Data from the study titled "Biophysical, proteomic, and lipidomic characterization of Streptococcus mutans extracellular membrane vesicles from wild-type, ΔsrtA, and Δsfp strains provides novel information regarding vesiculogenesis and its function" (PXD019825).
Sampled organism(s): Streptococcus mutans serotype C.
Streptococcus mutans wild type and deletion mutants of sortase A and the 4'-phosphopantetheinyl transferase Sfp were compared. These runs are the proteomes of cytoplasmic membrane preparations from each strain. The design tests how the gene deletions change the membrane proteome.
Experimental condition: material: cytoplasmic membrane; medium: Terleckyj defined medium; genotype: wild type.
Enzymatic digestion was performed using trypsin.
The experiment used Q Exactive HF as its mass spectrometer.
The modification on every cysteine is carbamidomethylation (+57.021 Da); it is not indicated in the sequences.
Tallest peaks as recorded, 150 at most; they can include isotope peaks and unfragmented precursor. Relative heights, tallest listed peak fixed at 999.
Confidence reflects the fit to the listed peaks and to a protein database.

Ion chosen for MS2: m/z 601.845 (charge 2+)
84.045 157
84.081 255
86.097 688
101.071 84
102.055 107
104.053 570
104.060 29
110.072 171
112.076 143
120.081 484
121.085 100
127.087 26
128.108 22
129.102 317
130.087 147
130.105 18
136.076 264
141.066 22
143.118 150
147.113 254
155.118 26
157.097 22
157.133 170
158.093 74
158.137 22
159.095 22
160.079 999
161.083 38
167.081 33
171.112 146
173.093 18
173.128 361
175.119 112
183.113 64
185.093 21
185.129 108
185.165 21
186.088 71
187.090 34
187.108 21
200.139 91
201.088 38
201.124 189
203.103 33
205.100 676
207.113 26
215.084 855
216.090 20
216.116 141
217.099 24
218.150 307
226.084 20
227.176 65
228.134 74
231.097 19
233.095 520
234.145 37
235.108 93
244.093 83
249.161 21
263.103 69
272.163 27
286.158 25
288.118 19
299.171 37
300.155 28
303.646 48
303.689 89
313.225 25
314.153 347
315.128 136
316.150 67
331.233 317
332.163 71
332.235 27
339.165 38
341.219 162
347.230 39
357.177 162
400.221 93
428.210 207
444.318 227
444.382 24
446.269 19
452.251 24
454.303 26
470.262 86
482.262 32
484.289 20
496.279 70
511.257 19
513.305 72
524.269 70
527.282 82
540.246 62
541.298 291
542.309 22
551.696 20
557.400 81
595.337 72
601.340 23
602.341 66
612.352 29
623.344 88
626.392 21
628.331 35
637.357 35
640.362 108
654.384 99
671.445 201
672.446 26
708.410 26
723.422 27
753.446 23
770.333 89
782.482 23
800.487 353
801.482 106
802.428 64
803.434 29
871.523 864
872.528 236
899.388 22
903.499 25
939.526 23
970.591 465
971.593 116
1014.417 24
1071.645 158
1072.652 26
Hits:
#1 MTVAENLLIAK: almost certain, 99%
Formula: C53H95N13O16S
Share of listed intensity explained: 62%
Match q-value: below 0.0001
Precursor neutral mass: 1201.675 Da
Interpreted peaks: 147.11: y1 +K | 218.15: y2 +A | 331.23: y3 +I | 444.32: y4 +L | 557.40: y5 +L | 671.45: y6 +N | 800.49: y7 +E | 871.52: y8 +A | 970.59: y9 +V | 1071.65: y10 +T | 233.10: b2 +MT | 332.16: b3 +V | 129.10: y1-H2O | 130.09: y1-NH3 | 200.14: y2-H2O | 201.12: y2-NH3 | 313.23: y3-H2O | 782.48: y7-H2O | 215.08: b2-H2O | 314.15: b3-H2O | 205.10: a2 | 143.12: internal-VA-CO | 157.13: internal-IA-CO | 171.11: internal-VA | 173.09: internal-AE-CO | 185.13: internal-IA | 201.09: internal-AE | 226.08: internal-EN-H2O | 227.18: internal-LL | 228.13: internal-NL | 244.09: internal-EN | 272.16: internal-TVA | 300.16: internal-VAE | 315.13: internal-AEN | 339.17: internal-ENL-H2O | 341.22: internal-NLL | 357.18: internal-ENL | 454.30: internal-NLLI | 470.26: internal-ENLL | 84.05: immonium E-H2O | 84.08: immonium K-NH3 | 86.10: immonium L/I | 102.06: immonium E | 104.05: immonium M | 130.11: y1-H2O iso1 | 158.14: internal-IA-CO iso1 | 216.09: b2-H2O iso1 | 332.24: y3 iso1 | 672.45: y6 iso1 | 872.53: y8 iso1 | 971.59: y9 iso1 | 1072.65: y10 iso1